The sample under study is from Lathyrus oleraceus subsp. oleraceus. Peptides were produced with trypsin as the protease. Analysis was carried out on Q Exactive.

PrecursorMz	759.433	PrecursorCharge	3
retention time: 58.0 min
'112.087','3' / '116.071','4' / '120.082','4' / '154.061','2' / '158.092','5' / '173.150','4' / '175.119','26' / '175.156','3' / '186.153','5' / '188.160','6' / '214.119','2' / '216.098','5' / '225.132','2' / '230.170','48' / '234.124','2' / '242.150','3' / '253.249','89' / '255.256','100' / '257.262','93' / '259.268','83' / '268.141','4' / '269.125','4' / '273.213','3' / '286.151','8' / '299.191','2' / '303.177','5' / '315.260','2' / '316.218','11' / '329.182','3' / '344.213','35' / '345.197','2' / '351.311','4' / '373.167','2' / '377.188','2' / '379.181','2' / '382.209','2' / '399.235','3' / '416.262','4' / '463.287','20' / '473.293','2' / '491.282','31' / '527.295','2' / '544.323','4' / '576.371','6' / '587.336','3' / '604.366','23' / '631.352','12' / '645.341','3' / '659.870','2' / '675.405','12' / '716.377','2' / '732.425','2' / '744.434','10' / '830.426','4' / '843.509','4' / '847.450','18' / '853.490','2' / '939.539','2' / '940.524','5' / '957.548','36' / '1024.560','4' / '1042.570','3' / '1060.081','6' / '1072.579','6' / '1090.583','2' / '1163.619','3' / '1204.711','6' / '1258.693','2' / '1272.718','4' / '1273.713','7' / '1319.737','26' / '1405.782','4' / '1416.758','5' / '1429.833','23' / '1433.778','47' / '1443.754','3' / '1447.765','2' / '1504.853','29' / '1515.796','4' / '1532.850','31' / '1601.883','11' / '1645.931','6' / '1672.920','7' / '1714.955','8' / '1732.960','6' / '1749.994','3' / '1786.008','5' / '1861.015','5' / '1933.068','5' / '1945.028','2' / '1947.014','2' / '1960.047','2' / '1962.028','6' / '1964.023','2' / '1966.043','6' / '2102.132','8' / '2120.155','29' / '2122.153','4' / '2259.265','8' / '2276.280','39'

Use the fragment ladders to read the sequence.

Charge 3+ and m/z 759.433 put the neutral mass of the precursor at 2275.277 Da.

y ladder from the C-terminus, baseline water + proton = 19.018:
y1 175.119: +156.101 = R
y2 303.177: +128.058 = Q
y3 416.262: +113.085 = L/I
y4 544.323: +128.061 = Q
y5 631.352: +87.029 = S
y6 744.434: +113.082 = L/I
y7 843.509: +99.075 = V
y8 957.548: +114.039 = N
y9 1072.579: +115.031 = D
y10 1429.833: +357.254 = K(+229.16)
y12 1601.883: +172.050 = a gap that fits D + G (order open)
y13 1672.920: +71.037 = A
y14 1786.008: +113.088 = L/I
y15 1933.068: +147.060 = F
From the last y ion up to MH+: 343.22 = N with the terminal +229.16

b series, read from the N-terminus, starting from a proton (1.007):
b1 344.213: +343.206 = N with the terminal +229.16
b2 491.282: +147.069 = F
b3 604.366: +113.084 = L/I
b4 675.405: +71.039 = A
b5 732.425: +57.020 = G
b6 847.450: +115.025 = D
b7 1204.711: +357.261 = K(+229.16)
b8 1319.737: +115.026 = D
b9 1433.778: +114.041 = N
b10 1532.850: +99.072 = V
b11 1645.931: +113.081 = L/I
b12 1732.960: +87.029 = S
b13 1861.015: +128.055 = Q
Subtracting water and the last b ion from MH+: 397.26 = a stretch that the mass alone does not identify

Peptide match (tmt)-NFLAGDK(tmt)DNVISQIQR; calc. mass 2275.269 Da. The masses do not tell L from I, so that choice is not read from the ladders.

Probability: 99%
Fragment assignments: 112.087 imm. R-NH3, 120.082 imm. F, 158.092 y1-NH3, 175.119 y1, 214.119 internal NV, 216.098 internal SQ, 230.170 intact tag, 242.150 internal QI, 286.151 y2-NH3, 303.177 y2, 316.218 a1, 329.182 internal ISQ, 344.213 b1, 399.235 y3-NH3, 416.262 y3, 463.287 a2, 473.293 internal DK(tmt), 491.282 b2, 527.295 y4-NH3, 544.323 y4, 576.371 a3, 587.336 b3-NH3, 604.366 b3, 631.352 y5, 645.341 internal GDK(tmt)D, 675.405 b4, 732.425 b5, 744.434 y6, 830.426 b6-NH3, 843.509 y7, 847.450 b6, 939.539 y8-H2O, 940.524 y8-NH3, 957.548 y8, 1072.579 y9, 1204.711 b7, 1319.737 b8, 1405.782 a9, 1416.758 b9-NH3, 1429.833 y10, 1433.778 b9, 1504.853 a10, 1532.850 b10, 1601.883 y12, 1645.931 b11, 1672.920 y13, 1714.955 b12-H2O, 1732.960 b12, 1786.008 y14, 1861.015 b13, 1933.068 y15, 2276.280 precursor